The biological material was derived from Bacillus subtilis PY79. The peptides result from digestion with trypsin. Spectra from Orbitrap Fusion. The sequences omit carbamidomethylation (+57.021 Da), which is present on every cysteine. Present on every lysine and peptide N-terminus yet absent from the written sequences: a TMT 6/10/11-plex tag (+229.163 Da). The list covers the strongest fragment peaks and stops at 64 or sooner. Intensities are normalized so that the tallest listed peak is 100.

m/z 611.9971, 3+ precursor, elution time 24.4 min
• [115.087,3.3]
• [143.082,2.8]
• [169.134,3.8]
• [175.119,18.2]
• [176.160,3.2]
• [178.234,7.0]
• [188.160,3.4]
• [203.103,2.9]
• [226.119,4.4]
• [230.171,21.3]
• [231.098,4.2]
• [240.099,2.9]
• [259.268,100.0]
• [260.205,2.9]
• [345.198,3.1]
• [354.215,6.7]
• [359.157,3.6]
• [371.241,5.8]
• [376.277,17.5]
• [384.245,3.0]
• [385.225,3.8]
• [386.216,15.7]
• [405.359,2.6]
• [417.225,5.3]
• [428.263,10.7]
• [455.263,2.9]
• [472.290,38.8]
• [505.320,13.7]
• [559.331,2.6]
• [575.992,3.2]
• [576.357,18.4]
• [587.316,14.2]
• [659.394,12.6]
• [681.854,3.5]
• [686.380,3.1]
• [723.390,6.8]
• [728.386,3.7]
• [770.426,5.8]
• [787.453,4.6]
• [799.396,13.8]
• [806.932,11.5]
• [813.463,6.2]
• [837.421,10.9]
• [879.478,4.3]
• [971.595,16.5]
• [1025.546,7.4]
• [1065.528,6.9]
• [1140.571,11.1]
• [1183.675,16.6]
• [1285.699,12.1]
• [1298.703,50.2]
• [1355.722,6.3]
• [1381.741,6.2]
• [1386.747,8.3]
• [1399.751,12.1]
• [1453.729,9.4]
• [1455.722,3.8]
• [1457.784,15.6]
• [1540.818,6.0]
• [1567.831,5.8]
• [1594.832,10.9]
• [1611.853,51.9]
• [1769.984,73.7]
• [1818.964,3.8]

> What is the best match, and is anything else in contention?
M[Oxidation]ATKEPDDTPVR
ID confidence: confident

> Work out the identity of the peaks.
y(1) at 175.119; intact tag at 230.171; y(3)-NH3 at 354.215; y(3) at 371.241; b(2)-CH4SO at 384.245; y(4)-NH3 at 455.263; y(4) at 472.290; y(5) at 587.316; b(8)^2+ at 681.854; y(7) at 799.396; b(5)-CH4SO at 971.595; b(7)-CH4SO at 1183.675; y(9) at 1285.699; b(8)-CH4SO at 1298.703; y(10) at 1386.747; b(9)-CH4SO at 1399.751; y(11) at 1457.784